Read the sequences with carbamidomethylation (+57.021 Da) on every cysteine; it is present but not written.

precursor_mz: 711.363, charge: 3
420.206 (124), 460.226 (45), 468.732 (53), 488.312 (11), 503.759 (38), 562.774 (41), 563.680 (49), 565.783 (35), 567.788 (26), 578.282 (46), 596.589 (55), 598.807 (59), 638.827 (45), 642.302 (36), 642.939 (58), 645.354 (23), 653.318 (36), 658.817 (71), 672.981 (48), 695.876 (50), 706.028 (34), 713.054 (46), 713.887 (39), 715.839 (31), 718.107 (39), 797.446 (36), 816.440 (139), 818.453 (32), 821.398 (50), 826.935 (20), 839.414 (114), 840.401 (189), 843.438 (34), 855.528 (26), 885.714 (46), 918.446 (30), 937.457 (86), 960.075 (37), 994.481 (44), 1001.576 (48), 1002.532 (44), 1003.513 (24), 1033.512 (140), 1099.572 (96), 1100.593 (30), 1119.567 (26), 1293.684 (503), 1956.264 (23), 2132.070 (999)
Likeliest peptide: ETAHWK[hydroxyisobutyryl]PPPWNDVDILK - 40%
Neutral mass: 2131.067 Da
Ion assignments: 420.21 -> b(6)++ | 460.23 -> b(7)-NH3++ | 468.73 -> b(7)++ | 488.31 -> y(4) | 565.78 -> b(9)++ | 638.83 -> y(11)-NH3++ | 658.82 -> b(10)++ | 715.84 -> b(11)++ | 816.44 -> y(7) | 821.40 -> b(6)-H2O | 839.41 -> b(6) | 918.45 -> b(7)-H2O | 1002.53 -> y(8) | 1033.51 -> b(8) | 1099.57 -> y(9) | 1293.68 -> y(11) | 2132.07 -> precursor

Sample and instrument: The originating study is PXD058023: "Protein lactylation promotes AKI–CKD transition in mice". The sample was prepared from Mus musculus. Sample conditions: material: kidney. The digest was prepared with trypsin. Note that the instrument was timsTOF Pro. These are deconvoluted peaks, so an ion of higher charge, the precursor included, can appear at its 1+ m/z.